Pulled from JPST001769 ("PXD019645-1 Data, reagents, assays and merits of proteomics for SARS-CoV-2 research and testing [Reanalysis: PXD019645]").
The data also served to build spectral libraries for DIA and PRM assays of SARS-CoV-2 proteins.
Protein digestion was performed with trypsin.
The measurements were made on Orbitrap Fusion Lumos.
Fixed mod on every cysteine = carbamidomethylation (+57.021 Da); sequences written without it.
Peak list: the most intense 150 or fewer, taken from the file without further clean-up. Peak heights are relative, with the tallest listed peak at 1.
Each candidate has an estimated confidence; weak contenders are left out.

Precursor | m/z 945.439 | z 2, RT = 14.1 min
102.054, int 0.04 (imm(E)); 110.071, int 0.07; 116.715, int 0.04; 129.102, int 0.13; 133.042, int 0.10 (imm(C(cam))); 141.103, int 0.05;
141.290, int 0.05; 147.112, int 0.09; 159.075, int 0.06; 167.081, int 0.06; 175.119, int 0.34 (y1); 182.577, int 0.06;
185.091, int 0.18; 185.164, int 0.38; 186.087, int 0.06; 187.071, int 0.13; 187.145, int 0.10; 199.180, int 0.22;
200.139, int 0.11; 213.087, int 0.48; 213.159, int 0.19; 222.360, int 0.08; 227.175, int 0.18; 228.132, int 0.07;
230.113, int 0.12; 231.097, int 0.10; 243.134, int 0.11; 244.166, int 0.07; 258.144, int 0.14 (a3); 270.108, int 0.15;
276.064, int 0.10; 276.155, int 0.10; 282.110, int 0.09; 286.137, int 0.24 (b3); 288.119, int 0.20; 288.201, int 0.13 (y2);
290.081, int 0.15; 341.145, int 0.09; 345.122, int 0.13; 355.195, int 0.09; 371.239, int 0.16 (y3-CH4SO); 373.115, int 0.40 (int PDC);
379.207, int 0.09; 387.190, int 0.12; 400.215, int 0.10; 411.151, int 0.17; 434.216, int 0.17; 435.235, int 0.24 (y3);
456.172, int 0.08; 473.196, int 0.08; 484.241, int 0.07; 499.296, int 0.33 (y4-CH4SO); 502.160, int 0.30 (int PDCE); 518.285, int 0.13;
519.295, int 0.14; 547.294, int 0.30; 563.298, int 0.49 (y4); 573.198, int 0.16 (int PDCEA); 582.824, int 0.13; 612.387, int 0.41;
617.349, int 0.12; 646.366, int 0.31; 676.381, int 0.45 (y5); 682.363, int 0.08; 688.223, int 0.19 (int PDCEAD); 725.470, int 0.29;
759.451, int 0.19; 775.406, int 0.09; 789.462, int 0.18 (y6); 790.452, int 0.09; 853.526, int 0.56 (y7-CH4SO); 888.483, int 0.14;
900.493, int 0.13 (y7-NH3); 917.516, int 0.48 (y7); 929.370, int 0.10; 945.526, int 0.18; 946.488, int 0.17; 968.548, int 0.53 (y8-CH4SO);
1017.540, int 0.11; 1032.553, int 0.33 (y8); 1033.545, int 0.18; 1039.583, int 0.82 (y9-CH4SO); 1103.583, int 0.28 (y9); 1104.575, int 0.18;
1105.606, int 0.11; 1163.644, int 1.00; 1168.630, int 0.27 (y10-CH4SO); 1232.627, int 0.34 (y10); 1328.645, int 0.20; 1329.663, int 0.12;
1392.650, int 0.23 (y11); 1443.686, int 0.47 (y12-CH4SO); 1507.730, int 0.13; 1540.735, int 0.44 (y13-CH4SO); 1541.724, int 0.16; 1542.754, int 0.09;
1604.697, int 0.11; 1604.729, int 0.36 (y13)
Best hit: GDLPDCEADQLLQM(ox)IR (near certain, 99%)
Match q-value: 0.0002 | Observed mass: 1888.863 Da | Order not fixed by the main ion series: G1-L3, P4-D5